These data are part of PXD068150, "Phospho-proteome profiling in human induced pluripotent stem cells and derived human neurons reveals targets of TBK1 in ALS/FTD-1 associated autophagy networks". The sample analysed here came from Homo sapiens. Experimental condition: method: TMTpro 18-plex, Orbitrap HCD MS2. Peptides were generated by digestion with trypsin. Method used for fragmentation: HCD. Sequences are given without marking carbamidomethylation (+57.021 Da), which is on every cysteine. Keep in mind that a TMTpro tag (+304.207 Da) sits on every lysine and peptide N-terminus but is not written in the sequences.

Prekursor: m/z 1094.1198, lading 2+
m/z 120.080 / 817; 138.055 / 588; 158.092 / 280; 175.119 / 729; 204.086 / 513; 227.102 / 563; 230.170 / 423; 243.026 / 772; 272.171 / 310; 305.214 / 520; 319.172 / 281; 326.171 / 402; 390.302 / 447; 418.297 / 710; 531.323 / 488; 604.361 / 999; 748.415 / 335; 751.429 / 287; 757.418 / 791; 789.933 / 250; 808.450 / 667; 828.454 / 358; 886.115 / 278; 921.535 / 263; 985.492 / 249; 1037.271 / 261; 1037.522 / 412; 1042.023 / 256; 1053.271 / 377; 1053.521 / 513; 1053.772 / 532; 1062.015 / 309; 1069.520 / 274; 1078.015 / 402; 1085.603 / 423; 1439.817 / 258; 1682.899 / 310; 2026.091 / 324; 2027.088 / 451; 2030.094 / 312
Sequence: TVNELQNLTSAEVIVPR
Match probability: 90%
Formula: C89[13C]7H164N24[15N]2O31; Theoretical neutral mass: 2186.2231 Da; Precursor mass error: +0.9 ppm; Share of listed intensity explained: 18%; Source protein: Insulin-like growth factor 2 mRNA-binding protein 2 (IGF2BP2, Q9Y6M1); Residues: 531-547; Species: Homo sapiens; Observed mass: 2186.225 Da
Assigned peaks: 158.092 = y1-17; 175.119 = y1; 272.171 = y2; 305.214 = intact tag; 748.415 = b4; 1085.603 = prec-17^2; 1439.817 = y13; 1682.899 = y15